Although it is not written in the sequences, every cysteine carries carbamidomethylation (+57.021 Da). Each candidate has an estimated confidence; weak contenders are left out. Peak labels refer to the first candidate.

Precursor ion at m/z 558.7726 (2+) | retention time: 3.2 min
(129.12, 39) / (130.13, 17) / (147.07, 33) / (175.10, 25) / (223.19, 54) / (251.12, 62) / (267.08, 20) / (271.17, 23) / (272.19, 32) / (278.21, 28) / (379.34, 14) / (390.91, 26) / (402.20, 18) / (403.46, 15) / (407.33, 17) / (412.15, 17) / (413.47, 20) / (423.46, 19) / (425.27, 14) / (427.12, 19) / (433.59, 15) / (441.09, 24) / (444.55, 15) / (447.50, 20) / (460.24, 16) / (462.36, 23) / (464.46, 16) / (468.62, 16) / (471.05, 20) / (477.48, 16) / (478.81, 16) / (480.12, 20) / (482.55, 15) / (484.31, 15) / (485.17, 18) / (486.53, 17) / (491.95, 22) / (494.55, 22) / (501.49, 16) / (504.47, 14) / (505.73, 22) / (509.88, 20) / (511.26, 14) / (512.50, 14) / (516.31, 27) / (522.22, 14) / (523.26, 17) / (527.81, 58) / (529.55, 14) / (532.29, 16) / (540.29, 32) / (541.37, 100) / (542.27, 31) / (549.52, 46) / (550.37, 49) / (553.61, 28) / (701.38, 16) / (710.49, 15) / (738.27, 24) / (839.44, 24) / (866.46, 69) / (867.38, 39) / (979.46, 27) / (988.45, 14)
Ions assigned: 129.12 = y1-H2O | 147.07 = y1 | 223.19 = a2 | 251.12 = b2 | 278.21 = y2 | 379.34 = b3 | 407.33 = y3 | 522.22 = y4 | 549.52 = prec-H2O(2+) | 738.27 = y6 | 839.44 = b7 | 866.46 = y7 | 867.38 = y7+i | 979.46 = y8
Hits: {"HLKSEDEMK": 0.99}
Mods: none
Elemental formula: C46H77N13O17S
Precursor mass error: +2.3 ppm
Backbone bonds with an ion: 7 of 8
Protein: Myoglobin (MB, P02144)
Location: 49-57
Neutral mass: 1115.531 Da

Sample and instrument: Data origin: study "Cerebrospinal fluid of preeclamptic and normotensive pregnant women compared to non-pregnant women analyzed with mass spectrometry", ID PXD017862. Taxon: Homo sapiens. The study asks whether pregnancy-related proteins in cerebrospinal fluid are associated with preeclampsia. CSF collected at spinal anesthesia from preeclamptic women, normotensive pregnant women and non-pregnant women was compared by label-free proteomics. Recorded for this sample: material: cerebrospinal fluid; clinical group: preeclampsia. The proteins were cleaved with trypsin. Acquired on Orbitrap Fusion Lumos. Fragments were measured at unit resolution, so match them within 0.5 m/z.